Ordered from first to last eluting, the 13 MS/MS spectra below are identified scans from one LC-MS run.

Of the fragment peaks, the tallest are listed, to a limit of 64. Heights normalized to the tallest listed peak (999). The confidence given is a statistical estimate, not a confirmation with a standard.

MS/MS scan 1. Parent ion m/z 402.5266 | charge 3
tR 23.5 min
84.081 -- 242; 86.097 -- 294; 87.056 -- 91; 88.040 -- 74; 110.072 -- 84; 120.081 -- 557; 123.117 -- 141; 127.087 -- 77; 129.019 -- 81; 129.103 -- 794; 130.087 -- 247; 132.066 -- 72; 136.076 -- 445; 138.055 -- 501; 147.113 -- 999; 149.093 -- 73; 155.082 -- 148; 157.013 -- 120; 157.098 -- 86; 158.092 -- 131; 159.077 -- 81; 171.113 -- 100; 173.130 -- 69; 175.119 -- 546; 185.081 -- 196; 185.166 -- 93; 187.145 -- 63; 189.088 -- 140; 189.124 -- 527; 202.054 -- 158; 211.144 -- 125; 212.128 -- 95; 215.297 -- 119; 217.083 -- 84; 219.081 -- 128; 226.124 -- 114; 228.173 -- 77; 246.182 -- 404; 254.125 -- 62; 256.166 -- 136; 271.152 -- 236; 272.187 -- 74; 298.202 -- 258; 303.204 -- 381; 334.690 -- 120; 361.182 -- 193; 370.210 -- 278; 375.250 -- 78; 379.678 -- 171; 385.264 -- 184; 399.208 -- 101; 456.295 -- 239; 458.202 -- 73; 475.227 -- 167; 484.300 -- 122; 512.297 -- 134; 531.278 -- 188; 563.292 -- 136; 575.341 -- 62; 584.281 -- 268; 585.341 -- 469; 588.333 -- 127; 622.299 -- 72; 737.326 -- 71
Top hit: RNPTDFNGER, very high, 99%
Protein: Thioredoxin domain-containing protein (Esi_1154_0001, D7FI16)
Taxon: Ectocarpus siliculosus
Assignments:
175.119 → y1
361.182 → y3
475.227 → y4
622.299 → y5
737.326 → y6
271.152 → b2
584.281 → b5
158.092 → y1-NH3
458.202 → y4-NH3
254.125 → b2-NH3
226.124 → b4-H2O++
87.056 → imm(N)
88.040 → imm(D)
120.081 → imm(F)

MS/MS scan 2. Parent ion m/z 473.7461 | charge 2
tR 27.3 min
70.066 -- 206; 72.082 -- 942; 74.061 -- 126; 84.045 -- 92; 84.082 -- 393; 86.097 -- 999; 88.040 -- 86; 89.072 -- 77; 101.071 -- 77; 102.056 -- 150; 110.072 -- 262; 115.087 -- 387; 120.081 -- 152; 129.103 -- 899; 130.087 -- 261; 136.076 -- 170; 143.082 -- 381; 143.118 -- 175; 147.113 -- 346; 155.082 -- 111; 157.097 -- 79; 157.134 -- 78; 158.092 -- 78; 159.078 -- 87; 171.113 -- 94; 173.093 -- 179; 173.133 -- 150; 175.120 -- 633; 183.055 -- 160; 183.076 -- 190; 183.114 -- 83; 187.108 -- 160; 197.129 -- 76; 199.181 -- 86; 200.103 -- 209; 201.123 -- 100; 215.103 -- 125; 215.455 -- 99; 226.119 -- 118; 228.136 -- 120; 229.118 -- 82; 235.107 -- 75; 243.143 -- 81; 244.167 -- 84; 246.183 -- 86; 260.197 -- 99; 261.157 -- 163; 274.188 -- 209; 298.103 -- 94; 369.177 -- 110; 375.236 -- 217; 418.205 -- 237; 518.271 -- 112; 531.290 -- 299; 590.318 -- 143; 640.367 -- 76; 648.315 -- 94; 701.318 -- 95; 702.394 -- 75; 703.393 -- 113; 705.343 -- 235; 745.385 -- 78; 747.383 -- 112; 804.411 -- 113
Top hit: AAVDSLENK, very high, 99%
Protein: NAD(P)-binding domain-containing protein (Esi_0047_0087, D7G2A4)
Taxon: Ectocarpus siliculosus
Assignments:
147.113 → y1
261.157 → y2
590.318 → y5
705.343 → y6
804.411 → y7
143.082 → b2
129.103 → y1-H2O
130.087 → y1-NH3
243.143 → y4-H2O++
115.087 → a2
72.082 → imm(V)
84.045 → imm(E-H2O)
84.082 → imm(K-NH3)
86.097 → imm(L/I)
88.040 → imm(D)
102.056 → imm(E)

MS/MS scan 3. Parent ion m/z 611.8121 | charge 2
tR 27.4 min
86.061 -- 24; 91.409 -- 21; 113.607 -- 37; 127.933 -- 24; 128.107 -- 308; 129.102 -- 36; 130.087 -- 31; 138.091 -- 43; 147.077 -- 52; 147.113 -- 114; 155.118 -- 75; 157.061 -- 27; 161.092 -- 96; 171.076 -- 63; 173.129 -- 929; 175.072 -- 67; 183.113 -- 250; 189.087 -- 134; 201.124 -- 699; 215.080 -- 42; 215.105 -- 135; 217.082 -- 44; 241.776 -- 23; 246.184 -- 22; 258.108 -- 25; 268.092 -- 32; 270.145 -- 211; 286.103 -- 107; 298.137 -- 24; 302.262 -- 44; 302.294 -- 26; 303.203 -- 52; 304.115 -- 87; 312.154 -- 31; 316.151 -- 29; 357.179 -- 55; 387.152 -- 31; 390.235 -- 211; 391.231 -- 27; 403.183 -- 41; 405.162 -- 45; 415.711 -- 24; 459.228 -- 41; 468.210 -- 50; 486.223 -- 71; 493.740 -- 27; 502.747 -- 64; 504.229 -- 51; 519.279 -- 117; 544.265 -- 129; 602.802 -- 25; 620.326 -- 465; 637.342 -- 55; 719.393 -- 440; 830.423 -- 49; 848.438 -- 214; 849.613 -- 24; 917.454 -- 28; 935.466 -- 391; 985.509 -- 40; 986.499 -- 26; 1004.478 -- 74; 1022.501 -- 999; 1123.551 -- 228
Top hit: VTSSEVTESGVK, very high, 99%
Protein: Dihydrolipoyl dehydrogenase (GCSL, D8LBF4)
Taxon: Ectocarpus siliculosus
Assignments:
147.113 → y1
246.184 → y2
303.203 → y3
390.235 → y4
519.279 → y5
620.326 → y6
719.393 → y7
848.438 → y8
935.466 → y9
1022.501 → y10
1123.551 → y11
201.124 → b2
504.229 → b5
129.102 → y1-H2O
130.087 → y1-NH3
830.423 → y8-H2O
917.454 → y9-H2O
459.228 → y9-H2O++
502.747 → y10-H2O++
183.113 → b2-H2O
270.145 → b3-H2O
357.179 → b4-H2O
486.223 → b5-H2O
173.129 → a2
602.802 → p-H2O++
147.077 → int(SS-CO)
157.061 → int(SS-H2O)
161.092 → int(TS-CO)
171.076 → int(TS-H2O)
175.072 → int(SS)
189.087 → int(TS)
217.082 → int(SE)
286.103 → int(SSE-H2O)
304.115 → int(SSE)
316.151 → int(SEV)
403.183 → int(SSEV)
405.162 → int(TSSE)

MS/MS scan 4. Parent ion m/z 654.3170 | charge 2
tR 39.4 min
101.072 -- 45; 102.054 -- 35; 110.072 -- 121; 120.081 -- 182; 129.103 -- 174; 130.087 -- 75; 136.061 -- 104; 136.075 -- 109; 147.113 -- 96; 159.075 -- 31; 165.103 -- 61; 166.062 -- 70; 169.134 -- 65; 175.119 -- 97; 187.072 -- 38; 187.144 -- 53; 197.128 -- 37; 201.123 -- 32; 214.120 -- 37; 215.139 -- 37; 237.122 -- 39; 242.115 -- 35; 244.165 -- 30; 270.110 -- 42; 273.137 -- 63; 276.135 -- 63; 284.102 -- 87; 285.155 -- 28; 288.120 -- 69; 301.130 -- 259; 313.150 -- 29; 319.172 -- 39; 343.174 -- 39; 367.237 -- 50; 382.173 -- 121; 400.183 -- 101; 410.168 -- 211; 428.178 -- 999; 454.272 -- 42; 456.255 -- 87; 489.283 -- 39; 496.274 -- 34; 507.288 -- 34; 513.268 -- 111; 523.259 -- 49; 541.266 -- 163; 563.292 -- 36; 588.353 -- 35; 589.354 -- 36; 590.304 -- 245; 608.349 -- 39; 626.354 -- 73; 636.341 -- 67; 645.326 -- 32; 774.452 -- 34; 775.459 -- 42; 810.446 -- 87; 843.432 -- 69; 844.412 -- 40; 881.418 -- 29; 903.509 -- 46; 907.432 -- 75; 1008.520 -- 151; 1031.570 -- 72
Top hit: ADTIDTQQLM[Oxidation]R, high, 90%
Protein: RME1L1, RME1-like GTPase/ATPase without a C-terminal EH domain (RME1L1, D7FPK6)
Taxon: Ectocarpus siliculosus
Assignments:
175.119 → y1
907.432 → y7
187.072 → b2
288.120 → b3
843.432 → y7-CH4SO
270.110 → b3-H2O
159.075 → a2
101.072 → imm(Q)

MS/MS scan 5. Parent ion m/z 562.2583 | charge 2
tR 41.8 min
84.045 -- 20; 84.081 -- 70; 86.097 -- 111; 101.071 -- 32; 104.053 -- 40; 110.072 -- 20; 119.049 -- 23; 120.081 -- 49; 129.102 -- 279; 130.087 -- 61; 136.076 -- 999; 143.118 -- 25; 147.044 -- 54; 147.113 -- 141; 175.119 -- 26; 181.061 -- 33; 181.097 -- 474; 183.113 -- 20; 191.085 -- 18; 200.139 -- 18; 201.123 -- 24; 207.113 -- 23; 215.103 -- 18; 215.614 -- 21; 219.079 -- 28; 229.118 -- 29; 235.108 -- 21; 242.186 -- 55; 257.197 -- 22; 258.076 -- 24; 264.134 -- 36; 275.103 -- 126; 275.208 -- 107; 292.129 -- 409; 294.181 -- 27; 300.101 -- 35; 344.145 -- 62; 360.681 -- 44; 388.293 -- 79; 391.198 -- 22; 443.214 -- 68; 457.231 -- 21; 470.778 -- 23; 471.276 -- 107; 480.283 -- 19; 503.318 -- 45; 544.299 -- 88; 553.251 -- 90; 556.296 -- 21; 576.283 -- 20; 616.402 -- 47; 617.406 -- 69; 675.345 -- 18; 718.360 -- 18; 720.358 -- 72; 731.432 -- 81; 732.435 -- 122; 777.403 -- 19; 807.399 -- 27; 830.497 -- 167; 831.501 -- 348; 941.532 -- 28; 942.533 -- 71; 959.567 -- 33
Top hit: QGMSPEEAFK, high, 90%
Protein: Acetohydroxy-acid reductoisomerase (Esi_0021_0135, D7FQZ4)
Taxon: Ectocarpus siliculosus
Assignments:
147.113 → y1
294.181 → y2
720.358 → y6
360.681 → y6++
129.102 → y1-H2O
130.087 → y1-NH3
300.101 → b3-NH3
101.071 → a1
553.251 → p-H2O++
84.045 → imm(E-H2O)
84.081 → imm(K-NH3)
104.053 → imm(M)
120.081 → imm(F)
Likely also present: YQVDIDLKK (2+), giving y2 275.208, b2 292.129, y3 388.293, b3 391.198, y4 503.318, y5 616.402, y6 731.432, y7 830.497

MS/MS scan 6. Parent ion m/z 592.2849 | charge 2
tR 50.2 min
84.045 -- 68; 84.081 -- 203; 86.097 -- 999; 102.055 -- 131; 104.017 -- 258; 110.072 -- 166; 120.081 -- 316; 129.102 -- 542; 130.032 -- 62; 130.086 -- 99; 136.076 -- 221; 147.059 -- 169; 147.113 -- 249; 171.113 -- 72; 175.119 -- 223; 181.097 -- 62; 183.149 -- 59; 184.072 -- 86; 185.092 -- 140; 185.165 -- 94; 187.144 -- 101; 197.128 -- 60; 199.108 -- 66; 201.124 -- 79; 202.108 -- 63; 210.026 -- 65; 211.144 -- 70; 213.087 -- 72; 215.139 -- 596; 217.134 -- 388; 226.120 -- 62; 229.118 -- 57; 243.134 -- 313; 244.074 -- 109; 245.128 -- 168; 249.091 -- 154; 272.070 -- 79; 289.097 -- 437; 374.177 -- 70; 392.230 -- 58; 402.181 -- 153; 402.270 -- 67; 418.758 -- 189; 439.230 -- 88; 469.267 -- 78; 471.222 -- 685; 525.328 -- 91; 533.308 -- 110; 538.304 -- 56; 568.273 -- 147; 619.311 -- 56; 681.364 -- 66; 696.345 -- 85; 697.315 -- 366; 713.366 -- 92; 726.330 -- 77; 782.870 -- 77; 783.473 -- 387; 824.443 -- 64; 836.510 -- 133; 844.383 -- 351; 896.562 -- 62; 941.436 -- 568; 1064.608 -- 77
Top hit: IEPFEETYR, very high, 99%
Protein: Predicted mitochondrial protein (Esi_0057_0051, D7G4I1)
Taxon: Ectocarpus siliculosus
Assignments:
175.119 → y1
439.230 → y3
568.273 → y4
697.315 → y5
844.383 → y6
941.436 → y7
471.222 → y7++
243.134 → b2
215.139 → a2
217.134 → int(PF-CO)
245.128 → int(PF)
84.045 → imm(E-H2O)
86.097 → imm(L/I)
102.055 → imm(E)
120.081 → imm(F)
136.076 → imm(Y)

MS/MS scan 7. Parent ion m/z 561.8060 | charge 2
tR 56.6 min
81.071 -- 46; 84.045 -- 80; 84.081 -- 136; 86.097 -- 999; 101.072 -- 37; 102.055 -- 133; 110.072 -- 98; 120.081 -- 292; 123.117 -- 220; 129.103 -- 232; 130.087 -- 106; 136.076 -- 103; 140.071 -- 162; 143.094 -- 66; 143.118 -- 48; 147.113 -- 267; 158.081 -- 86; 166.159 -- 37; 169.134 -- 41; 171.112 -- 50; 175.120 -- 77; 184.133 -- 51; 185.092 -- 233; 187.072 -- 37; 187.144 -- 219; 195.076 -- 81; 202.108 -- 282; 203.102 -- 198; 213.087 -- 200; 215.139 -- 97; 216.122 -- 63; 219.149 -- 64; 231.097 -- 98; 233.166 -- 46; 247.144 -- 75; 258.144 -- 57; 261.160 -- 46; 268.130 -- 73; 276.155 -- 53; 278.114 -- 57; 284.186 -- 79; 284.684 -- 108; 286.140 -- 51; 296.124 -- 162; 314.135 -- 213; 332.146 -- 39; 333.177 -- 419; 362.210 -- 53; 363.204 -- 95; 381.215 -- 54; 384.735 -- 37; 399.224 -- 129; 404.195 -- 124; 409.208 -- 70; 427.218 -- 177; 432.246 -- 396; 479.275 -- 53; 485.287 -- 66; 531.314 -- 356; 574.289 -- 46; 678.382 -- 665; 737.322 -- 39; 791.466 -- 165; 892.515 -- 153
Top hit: ETTLFVVGEK, very high, 99%
Protein: ATP synthase subunit gamma, mitochondrial (Esi_0063_0125, D7G5C6)
Taxon: Ectocarpus siliculosus
Assignments:
147.113 → y1
276.155 → y2
333.177 → y3
432.246 → y4
531.314 → y5
678.382 → y6
791.466 → y7
892.515 → y8
231.097 → b2
332.146 → b3
129.103 → y1-H2O
130.087 → y1-NH3
258.144 → y2-H2O
213.087 → b2-H2O
314.135 → b3-H2O
427.218 → b4-H2O
574.289 → b5-H2O
102.055 → a1
203.102 → a2
187.072 → int(GE)
187.144 → int(TL-CO)
215.139 → int(TL)
219.149 → int(FV-CO)
233.166 → int(LF-CO)
247.144 → int(FV)
261.160 → int(LF)
268.130 → int(VGE-H2O)
286.140 → int(VGE)
362.210 → int(TLF)
84.045 → imm(E-H2O)
84.081 → imm(K-NH3)
86.097 → imm(L/I)
120.081 → imm(F)

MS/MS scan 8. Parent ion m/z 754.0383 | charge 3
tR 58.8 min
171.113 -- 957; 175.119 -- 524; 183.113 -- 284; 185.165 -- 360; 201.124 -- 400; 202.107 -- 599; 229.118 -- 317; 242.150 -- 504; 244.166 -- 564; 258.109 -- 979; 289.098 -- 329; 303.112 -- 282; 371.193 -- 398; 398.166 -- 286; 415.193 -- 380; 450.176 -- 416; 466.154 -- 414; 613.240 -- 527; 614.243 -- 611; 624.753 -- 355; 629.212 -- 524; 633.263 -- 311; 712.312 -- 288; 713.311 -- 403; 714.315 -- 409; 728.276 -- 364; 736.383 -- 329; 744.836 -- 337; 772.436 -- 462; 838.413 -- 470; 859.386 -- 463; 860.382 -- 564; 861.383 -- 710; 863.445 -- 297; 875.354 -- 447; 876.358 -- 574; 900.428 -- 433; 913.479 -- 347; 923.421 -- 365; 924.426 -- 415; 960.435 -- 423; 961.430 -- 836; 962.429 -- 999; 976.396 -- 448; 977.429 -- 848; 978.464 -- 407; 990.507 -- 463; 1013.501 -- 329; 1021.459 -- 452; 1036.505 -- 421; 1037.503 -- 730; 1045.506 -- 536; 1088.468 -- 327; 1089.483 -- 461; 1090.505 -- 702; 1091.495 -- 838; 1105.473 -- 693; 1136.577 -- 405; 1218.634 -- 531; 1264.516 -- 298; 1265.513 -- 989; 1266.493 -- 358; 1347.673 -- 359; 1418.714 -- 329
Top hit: AVGGSNVEQAEGALNAM[Oxidation]THFIK, high, 90%
Protein: Elongation factor 3 (Esi_0003_0273, D7FW62)
Taxon: Ectocarpus siliculosus
Assignments:
863.445 → y7
1218.634 → y11
1347.673 → y12
1418.714 → y13
838.413 → y15++
1045.506 → y20++
171.113 → b2
1013.501 → y20-CH4SO++
1036.505 → y20-H2O++

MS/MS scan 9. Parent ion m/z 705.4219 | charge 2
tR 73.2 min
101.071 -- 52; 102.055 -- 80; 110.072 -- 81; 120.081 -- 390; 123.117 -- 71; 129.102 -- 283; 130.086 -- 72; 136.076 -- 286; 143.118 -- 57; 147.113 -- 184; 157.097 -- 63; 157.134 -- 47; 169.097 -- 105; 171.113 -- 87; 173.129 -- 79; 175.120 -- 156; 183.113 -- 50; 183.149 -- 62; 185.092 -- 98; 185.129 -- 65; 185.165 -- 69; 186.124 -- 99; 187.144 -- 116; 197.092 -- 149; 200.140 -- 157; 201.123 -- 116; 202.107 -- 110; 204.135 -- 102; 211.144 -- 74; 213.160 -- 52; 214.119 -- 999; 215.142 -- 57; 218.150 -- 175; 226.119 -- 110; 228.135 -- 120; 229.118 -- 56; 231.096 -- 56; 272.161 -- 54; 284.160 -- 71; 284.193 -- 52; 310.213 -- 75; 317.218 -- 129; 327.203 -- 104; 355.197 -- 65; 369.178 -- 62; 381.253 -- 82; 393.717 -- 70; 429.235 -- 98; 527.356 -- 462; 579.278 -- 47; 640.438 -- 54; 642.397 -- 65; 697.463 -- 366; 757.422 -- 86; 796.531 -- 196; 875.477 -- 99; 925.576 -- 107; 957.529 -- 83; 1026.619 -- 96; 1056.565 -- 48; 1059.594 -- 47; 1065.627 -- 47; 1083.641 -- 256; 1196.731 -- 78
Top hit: VNLGTEVGLPLVAK, very high, 99%
Protein: FAD linked oxidase domain-containing protein (Esi_0523_0007, D7G3R7)
Taxon: Ectocarpus siliculosus
Assignments:
147.113 → y1
218.150 → y2
317.218 → y3
527.356 → y5
640.438 → y6
697.463 → y7
796.531 → y8
925.576 → y9
1026.619 → y10
1083.641 → y11
1196.731 → y12
214.119 → b2
327.203 → b3
129.102 → y1-H2O
130.086 → y1-NH3
200.140 → y2-H2O
201.123 → y2-NH3
1065.627 → y11-H2O
197.092 → b2-NH3
186.124 → a2
143.118 → int(LG-CO)
157.097 → int(VG)
171.113 → int(LG)
183.149 → int(LP-CO)
185.165 → int(LV-CO)
211.144 → int(LP)
213.160 → int(LV)
228.135 → int(NL)
229.118 → int(EV)
231.096 → int(TE)
272.161 → int(LGT)
310.213 → int(PLV)
381.253 → int(GLPL)
102.055 → imm(E)

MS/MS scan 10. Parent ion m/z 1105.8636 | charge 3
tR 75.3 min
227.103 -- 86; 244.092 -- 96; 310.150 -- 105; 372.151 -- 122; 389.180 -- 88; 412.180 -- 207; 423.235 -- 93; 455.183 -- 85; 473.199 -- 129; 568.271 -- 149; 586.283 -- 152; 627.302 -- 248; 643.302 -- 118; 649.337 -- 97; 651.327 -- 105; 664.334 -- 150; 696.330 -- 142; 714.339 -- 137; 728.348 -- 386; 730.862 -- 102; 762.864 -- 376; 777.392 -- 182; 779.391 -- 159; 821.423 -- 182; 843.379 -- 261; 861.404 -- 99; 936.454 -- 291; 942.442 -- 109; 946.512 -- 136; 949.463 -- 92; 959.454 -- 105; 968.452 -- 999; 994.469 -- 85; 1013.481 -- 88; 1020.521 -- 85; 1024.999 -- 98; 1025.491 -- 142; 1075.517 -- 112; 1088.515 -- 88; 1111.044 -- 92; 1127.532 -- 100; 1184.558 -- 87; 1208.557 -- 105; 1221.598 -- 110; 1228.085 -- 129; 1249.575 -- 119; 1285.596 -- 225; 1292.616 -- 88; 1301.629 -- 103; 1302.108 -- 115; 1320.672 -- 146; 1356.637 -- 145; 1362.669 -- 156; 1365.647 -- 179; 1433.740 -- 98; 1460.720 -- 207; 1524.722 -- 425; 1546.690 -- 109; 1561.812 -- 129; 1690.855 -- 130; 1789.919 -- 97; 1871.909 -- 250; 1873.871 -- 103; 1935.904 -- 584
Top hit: GAAGDTLGAFSFATIPEGGAPAAGTNAVDTPAHM[Oxidation]R, very high, 99%
Protein: Importin subunit alpha (Esi_0254_0021, D8LJF5)
Taxon: Ectocarpus siliculosus
Assignments:
627.302 → y5
728.348 → y6
843.379 → y7
942.442 → y8
1013.481 → y9
1127.532 → y10
1285.596 → y12
1356.637 → y13
1524.722 → y15
762.864 → y15++
1935.904 → y20
968.452 → y20++
1024.999 → y21++
1075.517 → y22++
1111.044 → y23++
1184.558 → y24++
1228.085 → y25++
1301.629 → y26++
1365.647 → y28++
372.151 → b5
473.199 → b6
586.283 → b7
643.302 → b8
714.339 → b9
861.404 → b10
1221.598 → y12-CH4SO
1460.720 → y15-CH4SO
730.862 → y15-CH4SO++
1871.909 → y20-CH4SO
936.454 → y20-CH4SO++
959.454 → y20-H2O++
1292.616 → y26-H2O++
455.183 → b6-H2O
568.271 → b7-H2O
696.330 → b9-H2O
1249.575 → b14-H2O
1362.669 → b15-H2O
227.103 → int(PE)
244.092 → int(AGD)
412.180 → int(PEGGA)

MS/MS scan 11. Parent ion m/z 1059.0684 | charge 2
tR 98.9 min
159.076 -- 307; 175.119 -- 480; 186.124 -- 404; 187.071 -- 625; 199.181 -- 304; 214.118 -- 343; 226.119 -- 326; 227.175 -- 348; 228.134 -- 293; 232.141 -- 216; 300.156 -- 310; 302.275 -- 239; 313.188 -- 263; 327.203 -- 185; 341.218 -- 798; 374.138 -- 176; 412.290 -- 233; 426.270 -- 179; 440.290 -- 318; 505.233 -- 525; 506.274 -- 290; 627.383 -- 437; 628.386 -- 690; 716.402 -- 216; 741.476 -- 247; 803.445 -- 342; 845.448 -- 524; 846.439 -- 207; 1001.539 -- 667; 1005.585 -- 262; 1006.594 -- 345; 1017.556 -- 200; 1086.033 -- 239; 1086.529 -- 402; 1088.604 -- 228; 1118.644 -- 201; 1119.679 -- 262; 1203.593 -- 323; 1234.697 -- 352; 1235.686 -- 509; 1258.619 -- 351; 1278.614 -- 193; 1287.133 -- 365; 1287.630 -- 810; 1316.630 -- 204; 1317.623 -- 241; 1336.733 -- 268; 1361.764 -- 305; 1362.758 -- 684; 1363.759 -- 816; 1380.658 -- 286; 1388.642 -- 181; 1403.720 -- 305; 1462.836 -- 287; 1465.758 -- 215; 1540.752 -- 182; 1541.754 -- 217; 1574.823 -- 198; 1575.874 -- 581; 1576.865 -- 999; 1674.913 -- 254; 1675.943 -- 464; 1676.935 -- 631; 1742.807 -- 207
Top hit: AELPQLETFATLSPIPSFR, high, 90%
Protein: Malonyl-CoA decarboxylase (Esi_0311_0006, D7FWQ7)
Taxon: Ectocarpus siliculosus
Assignments:
175.119 → y1
506.274 → y4
716.402 → y6
803.445 → y7
1017.556 → y9
1088.604 → y10
1235.686 → y11
1336.733 → y12
1465.758 → y13
845.448 → y15-NH3++
Likely also present: DALNGEGPTFTIDVSDHSLSDGVGSLNLEGR (3+), giving b2 187.071, y2 232.141, b3 300.156, y10 1001.539, y12 1203.593, y14 1403.720

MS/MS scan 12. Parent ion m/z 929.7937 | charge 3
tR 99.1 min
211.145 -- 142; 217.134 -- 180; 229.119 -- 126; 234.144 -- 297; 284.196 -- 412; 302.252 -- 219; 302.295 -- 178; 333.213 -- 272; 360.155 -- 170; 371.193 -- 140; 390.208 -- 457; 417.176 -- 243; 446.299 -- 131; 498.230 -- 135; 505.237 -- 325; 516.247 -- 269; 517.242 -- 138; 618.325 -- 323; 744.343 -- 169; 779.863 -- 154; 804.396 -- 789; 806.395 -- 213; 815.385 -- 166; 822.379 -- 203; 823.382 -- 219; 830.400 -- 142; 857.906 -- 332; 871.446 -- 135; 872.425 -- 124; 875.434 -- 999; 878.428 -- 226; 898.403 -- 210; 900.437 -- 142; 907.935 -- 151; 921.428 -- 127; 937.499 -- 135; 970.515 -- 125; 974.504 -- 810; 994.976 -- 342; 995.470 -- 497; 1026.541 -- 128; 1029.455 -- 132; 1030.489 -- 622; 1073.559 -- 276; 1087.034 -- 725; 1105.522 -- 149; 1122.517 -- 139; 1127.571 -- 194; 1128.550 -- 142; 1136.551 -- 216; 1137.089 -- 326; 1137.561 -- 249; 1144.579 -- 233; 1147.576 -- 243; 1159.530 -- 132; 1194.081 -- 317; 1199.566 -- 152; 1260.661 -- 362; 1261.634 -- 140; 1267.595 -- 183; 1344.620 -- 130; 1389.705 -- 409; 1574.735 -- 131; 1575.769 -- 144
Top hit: VGPFDVLAGDRDANTDAVVAWLDSGAR, very high, 99%
Protein: phosphoribosyl-AMP cyclohydrolase (Esi_0121_0078, D8LDR4)
Taxon: Ectocarpus siliculosus
Assignments:
390.208 → y4
505.237 → y5
618.325 → y6
804.396 → y7
875.434 → y8
974.504 → y9
1073.559 → y10
994.976 → y19++
1030.489 → y20++
1087.034 → y21++
1136.551 → y22++
1194.081 → y23++
1267.595 → y24++
516.247 → b5
1127.571 → b11
822.379 → b16++
857.906 → b17++
1199.566 → b23++
900.437 → y17-NH3++
498.230 → b5-H2O
229.119 → int(LD)
284.196 → int(VLA)
360.155 → int(PFD)
417.176 → int(GPFD)
995.470 → y19++ iso1

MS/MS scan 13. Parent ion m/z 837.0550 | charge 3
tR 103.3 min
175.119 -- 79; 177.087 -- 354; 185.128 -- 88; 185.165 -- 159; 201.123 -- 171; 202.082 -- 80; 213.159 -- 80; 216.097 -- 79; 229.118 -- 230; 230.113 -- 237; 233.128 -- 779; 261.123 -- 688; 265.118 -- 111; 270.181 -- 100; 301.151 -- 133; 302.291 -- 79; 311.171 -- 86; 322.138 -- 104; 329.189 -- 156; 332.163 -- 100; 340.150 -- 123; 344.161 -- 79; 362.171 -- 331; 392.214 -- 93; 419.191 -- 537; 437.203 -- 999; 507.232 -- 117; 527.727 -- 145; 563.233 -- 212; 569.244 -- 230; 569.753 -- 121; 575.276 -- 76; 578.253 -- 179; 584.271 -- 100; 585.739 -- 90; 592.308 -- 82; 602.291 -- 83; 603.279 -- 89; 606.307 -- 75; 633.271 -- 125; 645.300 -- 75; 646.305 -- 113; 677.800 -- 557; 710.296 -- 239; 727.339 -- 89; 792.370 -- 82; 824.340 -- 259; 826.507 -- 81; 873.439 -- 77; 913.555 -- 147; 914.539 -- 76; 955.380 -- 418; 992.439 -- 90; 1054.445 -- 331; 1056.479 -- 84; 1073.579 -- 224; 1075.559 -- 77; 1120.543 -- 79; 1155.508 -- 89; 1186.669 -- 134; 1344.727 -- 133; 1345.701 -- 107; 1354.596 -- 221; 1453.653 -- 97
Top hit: LAM[Oxidation]C[Carbamidomethyl]AFGGMVTQAVLTNSGFPYTG, very high, 99%
Protein: Light harvesting complex protein (LHCP34, D7FWB9)
Taxon: Ectocarpus siliculosus
Assignments:
177.087 → y2
340.150 → y3
437.203 → y4
584.271 → y5
185.128 → b2
332.163 → b3
563.233 → b5
710.296 → b6
824.340 → b8
955.380 → b9
1054.445 → b10
1155.508 → b11
1354.596 → b13
1453.653 → b14
322.138 → y3-H2O
419.191 → y4-H2O
646.305 → b6-CH4SO
301.151 → int(TQA)
344.161 → int(PYT-H2O)
362.171 → int(PYT)

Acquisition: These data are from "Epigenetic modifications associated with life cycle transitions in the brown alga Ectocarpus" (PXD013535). Source organism: Ectocarpus siliculosus. Histones acid-extracted from isolated nuclei, TCA-precipitated, separated on 14% SDS-PAGE; bands excised and digested with trypsin/LysC (or chymotrypsin, ArgC, elastase); nanoLC-MS/MS on Q Exactive HF-X or TripleTOF 6600, Mascot search. Enzyme used for proteolysis: trypsin. MS/MS on Q Exactive HF-X, fragmentation by HCD.